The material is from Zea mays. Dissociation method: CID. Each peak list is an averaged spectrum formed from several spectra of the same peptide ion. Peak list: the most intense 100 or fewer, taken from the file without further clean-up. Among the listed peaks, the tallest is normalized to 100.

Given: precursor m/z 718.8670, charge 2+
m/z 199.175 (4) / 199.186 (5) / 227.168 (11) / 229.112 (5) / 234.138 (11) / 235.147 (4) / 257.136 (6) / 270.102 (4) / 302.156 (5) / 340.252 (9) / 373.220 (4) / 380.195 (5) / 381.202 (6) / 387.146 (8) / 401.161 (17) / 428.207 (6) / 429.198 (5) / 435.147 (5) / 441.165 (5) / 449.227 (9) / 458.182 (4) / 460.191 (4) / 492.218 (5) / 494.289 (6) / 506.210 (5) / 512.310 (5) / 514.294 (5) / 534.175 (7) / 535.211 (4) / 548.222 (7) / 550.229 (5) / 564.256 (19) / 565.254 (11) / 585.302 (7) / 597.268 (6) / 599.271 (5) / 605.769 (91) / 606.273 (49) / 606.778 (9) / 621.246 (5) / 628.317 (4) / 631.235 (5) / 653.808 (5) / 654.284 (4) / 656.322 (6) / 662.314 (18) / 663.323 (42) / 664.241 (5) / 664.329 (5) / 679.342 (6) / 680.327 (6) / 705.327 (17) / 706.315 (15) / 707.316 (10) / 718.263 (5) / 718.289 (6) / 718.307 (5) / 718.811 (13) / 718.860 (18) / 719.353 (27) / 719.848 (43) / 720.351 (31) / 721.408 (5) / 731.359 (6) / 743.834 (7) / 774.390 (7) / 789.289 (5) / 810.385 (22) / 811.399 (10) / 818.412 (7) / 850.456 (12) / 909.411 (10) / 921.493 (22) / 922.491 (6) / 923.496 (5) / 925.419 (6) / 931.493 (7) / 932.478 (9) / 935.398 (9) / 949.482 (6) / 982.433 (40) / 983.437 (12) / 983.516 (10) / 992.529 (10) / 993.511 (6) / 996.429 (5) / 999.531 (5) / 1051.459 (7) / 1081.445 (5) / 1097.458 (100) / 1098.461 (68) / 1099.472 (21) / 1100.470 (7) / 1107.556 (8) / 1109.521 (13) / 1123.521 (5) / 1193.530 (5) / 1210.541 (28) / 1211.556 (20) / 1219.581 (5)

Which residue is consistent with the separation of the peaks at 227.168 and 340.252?
The residue mass of leucine or isoleucine (L/I) is 113.084, which matches the gap of 113.084.

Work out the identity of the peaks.
a2	199.175
b2	227.168
internal IN[Deamidated]	229.112
b3	340.252
internal IN[Deamidated]GN[Deamidated]	401.161
internal N[Deamidated]GN[Deamidated]F	435.147
y5	449.227
b5-H2O	494.289
b5	512.310
y6	564.256
y6 13C	565.254
y12-NH3++	597.268
y12++	605.769
y12++ 13C	606.273
y12++ 13C2	606.778
y13-NH3++	653.808
y13++	662.314
y7	663.323
y7 13C	664.329
parent++	718.860
parent++ 13C	719.353
parent++ 13C2	719.848
parent++ 13C3	720.351
b7	774.390
y8	810.385
y8 13C	811.399
y9	925.419
y10	982.433
y10 13C	983.437
y11	1097.458
y11 13C	1098.461
y11 13C2	1099.472
y11 13C3	1100.470
y12-NH3	1193.530
y12	1210.541
y12 13C	1211.556

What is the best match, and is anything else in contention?
LLIN[Deamidated]GN[Deamidated]FVDSASGK
P(correct): 99%
Lower-ranked matches: nothing close

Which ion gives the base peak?
The peak at m/z 1097.458 belongs to y11, i.e. the last 11 residues (NGNFVDSASGK), charge 1+.

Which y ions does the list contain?
y5, y6, y7, y8, y9, y10, y11, y12 and y13.

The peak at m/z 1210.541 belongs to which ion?
The signal at m/z 1210.541 corresponds to y12, namely the last 12 residues (INGNFVDSASGK), charge 1+.

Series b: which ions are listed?
b2, b3, b5 and b7.